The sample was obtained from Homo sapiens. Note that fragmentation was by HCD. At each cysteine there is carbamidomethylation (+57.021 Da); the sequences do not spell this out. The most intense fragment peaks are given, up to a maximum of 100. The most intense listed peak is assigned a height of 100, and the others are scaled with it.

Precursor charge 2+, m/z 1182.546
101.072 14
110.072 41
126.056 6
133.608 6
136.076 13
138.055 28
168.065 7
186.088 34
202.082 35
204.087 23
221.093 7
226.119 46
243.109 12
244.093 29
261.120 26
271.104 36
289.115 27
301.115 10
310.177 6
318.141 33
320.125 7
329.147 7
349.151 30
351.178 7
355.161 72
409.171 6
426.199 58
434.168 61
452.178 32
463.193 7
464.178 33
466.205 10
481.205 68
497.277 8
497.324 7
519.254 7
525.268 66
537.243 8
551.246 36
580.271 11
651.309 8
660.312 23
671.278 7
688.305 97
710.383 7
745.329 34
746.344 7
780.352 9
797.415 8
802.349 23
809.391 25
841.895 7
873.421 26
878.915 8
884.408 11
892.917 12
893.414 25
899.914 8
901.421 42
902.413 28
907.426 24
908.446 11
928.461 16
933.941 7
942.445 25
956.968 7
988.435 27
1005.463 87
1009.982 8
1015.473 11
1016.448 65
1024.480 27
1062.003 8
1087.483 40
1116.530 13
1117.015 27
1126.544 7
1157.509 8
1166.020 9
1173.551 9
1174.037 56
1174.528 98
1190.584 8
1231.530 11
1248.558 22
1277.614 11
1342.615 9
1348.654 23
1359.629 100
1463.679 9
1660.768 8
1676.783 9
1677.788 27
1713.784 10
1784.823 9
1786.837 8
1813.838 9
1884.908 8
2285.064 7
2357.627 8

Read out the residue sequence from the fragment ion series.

At charge 2+, a precursor m/z of 1182.546 gives a neutral mass of 2363.077 Da.

y ions in order from the C-terminus, measured from water plus a proton (19.018):
y2 261.120: +242.102 = possibly N + Q (order not shown)
y3 318.141: +57.021 = G
y4 481.205: +163.064 = Y
y5 580.271: +99.066 = V
y6 651.309: +71.038 = A
y7 780.352: +129.043 = E
y9 1005.463: +225.111 = possibly P + Q (order not shown)
y11 1190.584: +185.121 = possibly G + K (order not shown)
y12 1277.614: +87.030 = S
y13 1348.654: +71.040 = A
y14 1463.679: +115.025 = D
y? 1676.783: +213.104 = possibly G + R, or N + V (order not shown)
y? 1813.838: +137.055 = H
From the last y ion up to MH+: 550.25 = residues left unassigned

From the N-terminus, the b series, with one proton (1.007) as its origin:
b2 202.082: +201.075 = possibly N + S (order not shown)
b3 289.115: +87.033 = S
b4 452.178: +163.063 = Y
b5 551.246: +99.068 = V
b6 688.305: +137.059 = H
b7 745.329: +57.024 = G
b8 802.349: +57.020 = G
b9 901.421: +99.072 = V
b10 1016.448: +115.027 = D
b11 1087.483: +71.035 = A
b12 1174.528: +87.045 = S
b13 1231.530: +57.002 = G
b14 1359.629: +128.099 = K
b? 1713.784: +354.155 = residues left unassigned
b? 1784.823: +71.039 = A

What the steps support is [201.075 Da]SYVHGGVDASGK[225.111 Da]EAVYG[242.102 Da]; they leave the rest open.

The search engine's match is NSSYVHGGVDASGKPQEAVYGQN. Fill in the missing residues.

NS weighs 201.075, for the gap of 201.075.
PQ weighs 225.111, for the gap of 225.111.
QN weighs 242.102, for the gap of 242.102.
Whole peptide: calculated 2363.078 Da, measured 2363.077.

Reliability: 99%
Peak annotations:
- 101.072: Q immonium
- 110.072: H immonium
- 136.076: Y immonium
- 186.088: internal GQ
- 202.082: b2+
- 221.093: internal YG
- 226.119: internal PQ
- 243.109: y2-H2O+
- 244.093: y2-NH3+
- 261.120: y2+
- 271.104: b3-H2O+
- 289.115: b3+
- 301.115: y3-NH3+
- 318.141: y3+
- 329.147: internal QEA
- 349.151: internal YGQ
- 351.178: internal VHGG
- 355.161: internal PQE
- 426.199: internal PQEA
- 434.168: b4-H2O+
- 452.178: b4+
- 463.193: y4-H2O+
- 464.178: y4-NH3+
- 481.205: y4+
- 525.268: internal PQEAV
- 551.246: b5+
- 580.271: y5+
- 651.309: y6+
- 660.312: a6+
- 671.278: b6-NH3+
- 688.305: b6+
- 745.329: b7+
- 780.352: y7+
- 802.349: b8+
- 873.421: a9+
- 884.408: b18-NH3++
- 892.917: b18++
- 901.421: b9+
- 907.426: y18++
- 933.941: b19-NH3++
- 942.445: b19++
- 956.968: y19++
- 988.435: y9-NH3+
- 1005.463: y9+
- 1015.473: b20-NH3++
- 1016.448: b10+
- 1087.483: b11+
- 1116.530: b22++
- 1117.015: y22-NH3++
- 1173.551: parent-H2O++
- 1174.037: parent-NH3++
- 1174.528: b12+
- 1190.584: y11+
- 1231.530: b13+
- 1277.614: y12+
- 1342.615: b14-NH3+
- 1348.654: y13+
- 1359.629: b14+
- 1463.679: y14+
- 1676.783: y17+
- 1713.784: b17+
- 1784.823: b18+
- 1813.838: y18+